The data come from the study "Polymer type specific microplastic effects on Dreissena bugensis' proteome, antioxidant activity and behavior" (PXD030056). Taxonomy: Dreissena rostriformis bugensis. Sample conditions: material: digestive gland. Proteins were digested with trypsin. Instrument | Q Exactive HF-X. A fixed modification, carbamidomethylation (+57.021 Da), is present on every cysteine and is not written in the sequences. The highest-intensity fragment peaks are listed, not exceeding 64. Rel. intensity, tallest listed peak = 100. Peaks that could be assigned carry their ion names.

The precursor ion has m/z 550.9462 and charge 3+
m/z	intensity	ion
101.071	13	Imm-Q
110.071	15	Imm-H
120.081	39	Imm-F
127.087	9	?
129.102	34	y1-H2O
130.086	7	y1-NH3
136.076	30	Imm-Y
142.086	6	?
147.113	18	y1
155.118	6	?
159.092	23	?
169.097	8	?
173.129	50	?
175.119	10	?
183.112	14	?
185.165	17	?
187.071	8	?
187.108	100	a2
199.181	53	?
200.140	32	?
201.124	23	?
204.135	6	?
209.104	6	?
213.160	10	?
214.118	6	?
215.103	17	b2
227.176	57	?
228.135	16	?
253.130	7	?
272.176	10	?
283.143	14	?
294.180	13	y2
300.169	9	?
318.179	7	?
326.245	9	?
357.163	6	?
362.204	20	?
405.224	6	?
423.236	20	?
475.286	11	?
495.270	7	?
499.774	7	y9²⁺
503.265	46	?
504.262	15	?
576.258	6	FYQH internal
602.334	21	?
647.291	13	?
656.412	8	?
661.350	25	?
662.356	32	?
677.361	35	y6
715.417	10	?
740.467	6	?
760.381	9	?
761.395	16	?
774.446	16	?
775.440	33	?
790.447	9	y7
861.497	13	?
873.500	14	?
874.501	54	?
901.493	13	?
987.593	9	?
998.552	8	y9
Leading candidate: DVFYQHALPTANFK
How sure: 99%
PTMs: none | Chemical formula: C78H111N19O21 | Calculated mass: 1649.8202 Da | Precursor error: -2.1 ppm | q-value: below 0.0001
Further peaks fit a co-eluting peptide: ILVIGELGTGK/2 at m/z 550.34, with y2 at 204.135 | b2 at 227.176 | b3 at 326.245 | y4 at 362.204 | y5 at 475.286 | y7 at 661.350 | y9 at 873.500